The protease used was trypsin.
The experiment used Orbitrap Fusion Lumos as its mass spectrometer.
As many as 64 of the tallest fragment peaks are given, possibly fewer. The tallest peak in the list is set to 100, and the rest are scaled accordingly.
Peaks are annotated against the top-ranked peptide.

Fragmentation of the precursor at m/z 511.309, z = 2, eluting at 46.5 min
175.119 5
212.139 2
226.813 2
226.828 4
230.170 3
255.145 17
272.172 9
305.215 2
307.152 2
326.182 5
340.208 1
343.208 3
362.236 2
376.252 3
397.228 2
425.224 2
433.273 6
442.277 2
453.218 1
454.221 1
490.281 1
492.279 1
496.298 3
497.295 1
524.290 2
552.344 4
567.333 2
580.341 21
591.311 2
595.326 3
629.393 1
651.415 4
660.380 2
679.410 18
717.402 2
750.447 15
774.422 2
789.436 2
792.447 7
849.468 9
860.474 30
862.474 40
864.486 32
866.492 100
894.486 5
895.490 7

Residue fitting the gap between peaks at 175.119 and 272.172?
The spacing comes out at 97.053. That corresponds to proline (P), residue mass 97.053.

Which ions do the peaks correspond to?
175.119 [y1], 255.145 [y2-NH3], 272.172 [y2], 305.215 [tag ion], 326.182 [y3-NH3], 343.208 [y3], 362.236 [b1], 433.273 [b2], 442.277 [y4], 552.344 [a3], 580.341 [b3], 651.415 [a4], 660.380 [y6], 679.410 [b4], 750.447 [b5]

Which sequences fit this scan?
[TMTpro]-GAFVAPR
Certainty: 99%